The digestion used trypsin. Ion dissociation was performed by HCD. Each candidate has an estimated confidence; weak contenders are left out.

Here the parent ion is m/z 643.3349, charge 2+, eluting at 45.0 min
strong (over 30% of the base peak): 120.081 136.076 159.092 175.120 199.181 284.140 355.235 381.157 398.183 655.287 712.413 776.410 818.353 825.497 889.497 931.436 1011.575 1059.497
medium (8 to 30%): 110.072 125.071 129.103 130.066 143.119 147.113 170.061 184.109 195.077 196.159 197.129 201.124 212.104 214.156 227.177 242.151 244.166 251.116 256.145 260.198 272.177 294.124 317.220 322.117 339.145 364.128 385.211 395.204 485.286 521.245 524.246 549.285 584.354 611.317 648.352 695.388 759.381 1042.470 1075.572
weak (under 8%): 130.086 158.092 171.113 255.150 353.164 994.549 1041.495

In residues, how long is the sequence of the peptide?
Residues: 10.

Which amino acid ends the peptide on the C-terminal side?
Arginine, R.

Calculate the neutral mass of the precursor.
It is 1284.655 Da, since (m/z − 1.00728) × 2 gives that value.

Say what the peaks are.
136.08 Y immonium, 158.09 y1-NH3, 175.12 y1, 199.18 a2, 227.18 b2, 355.24 b3, 395.20 y3, 521.25 y8-H2O++, 524.25 y4, 655.29 y5, 818.35 y6, 931.44 y7, 1041.50 y8-H2O, 1042.47 y8-NH3, 1059.50 y8

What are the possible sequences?
IIQLYMEGYR (99%)

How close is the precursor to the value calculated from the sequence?
The computed m/z is 643.3341; the error is therefore +1.2 ppm.

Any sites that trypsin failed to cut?
Zero missed sites.